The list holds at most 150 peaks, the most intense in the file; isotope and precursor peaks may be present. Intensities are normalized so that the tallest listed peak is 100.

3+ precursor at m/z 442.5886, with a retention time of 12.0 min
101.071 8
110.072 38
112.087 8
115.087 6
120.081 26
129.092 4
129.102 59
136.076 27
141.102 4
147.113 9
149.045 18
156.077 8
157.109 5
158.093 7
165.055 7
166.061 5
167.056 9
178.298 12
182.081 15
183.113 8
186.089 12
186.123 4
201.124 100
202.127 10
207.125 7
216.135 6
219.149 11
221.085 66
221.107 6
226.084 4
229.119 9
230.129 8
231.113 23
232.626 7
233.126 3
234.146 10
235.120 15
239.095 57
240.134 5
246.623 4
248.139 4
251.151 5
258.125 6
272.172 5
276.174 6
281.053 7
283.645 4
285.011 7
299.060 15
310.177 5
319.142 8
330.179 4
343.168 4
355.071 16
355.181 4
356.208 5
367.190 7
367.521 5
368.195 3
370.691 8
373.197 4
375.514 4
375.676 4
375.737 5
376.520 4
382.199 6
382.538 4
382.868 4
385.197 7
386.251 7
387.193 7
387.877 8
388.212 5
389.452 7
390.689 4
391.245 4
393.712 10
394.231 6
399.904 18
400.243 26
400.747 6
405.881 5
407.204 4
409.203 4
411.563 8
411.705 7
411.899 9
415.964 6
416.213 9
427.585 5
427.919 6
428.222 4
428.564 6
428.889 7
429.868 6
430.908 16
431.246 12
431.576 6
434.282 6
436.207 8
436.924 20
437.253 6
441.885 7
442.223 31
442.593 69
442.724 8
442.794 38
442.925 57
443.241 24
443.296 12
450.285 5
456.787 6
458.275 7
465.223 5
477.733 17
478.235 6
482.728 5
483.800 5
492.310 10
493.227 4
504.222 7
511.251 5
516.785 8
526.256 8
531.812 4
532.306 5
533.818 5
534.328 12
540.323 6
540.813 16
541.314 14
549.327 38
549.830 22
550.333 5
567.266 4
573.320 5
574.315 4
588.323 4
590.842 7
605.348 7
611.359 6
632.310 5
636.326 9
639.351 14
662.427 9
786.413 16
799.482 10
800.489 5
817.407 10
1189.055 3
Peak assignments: 147.11 y1 +K | 234.15 y2 +S | 534.33 y5 +ATK | 662.43 y6 +K | 799.48 y7 +H | 400.24 y7^2 | 456.79 y8^2 +L | 492.31 y9^2 +A | 549.33 y10^2 +N | 229.12 b2 +DL | 129.10 y1-H2O | 216.14 y2-H2O | 540.32 y10-H2O^2 | 540.81 y10-NH3^2 | 201.12 a2 | 442.59 parent^3 | 450.29 internal ALHK | 110.07 immonium H | 202.13 a2+i | 400.75 y7^2+i | 442.93 parent^3+i | 541.31 y10-NH3^2+i | 549.83 y10^2+i | 550.33 y10^2+2i | 800.49 y7+i
Top candidate: DLNALHKATKSK (high)
Cleavages seen: 8 of 11
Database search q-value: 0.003
Protein match: Semenogelin-2 (SEMG2, Q02383)
Residues: 86-97
Organism: Homo sapiens
Neutral mass: 1324.744 Da
Stretches of unproven order: D1-L2, A8-K10

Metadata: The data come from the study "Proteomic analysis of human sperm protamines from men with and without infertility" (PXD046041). Taxonomy: Homo sapiens. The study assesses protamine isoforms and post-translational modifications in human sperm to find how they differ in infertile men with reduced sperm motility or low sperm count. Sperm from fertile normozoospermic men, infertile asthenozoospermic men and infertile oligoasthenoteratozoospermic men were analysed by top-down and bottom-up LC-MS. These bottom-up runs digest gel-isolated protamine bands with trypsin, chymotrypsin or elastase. Sample details: material: sperm; extract: acid-extracted protamines, gel bands of protamine 1 and 2. Digest: chymotrypsin. Recorded on Orbitrap Fusion Lumos.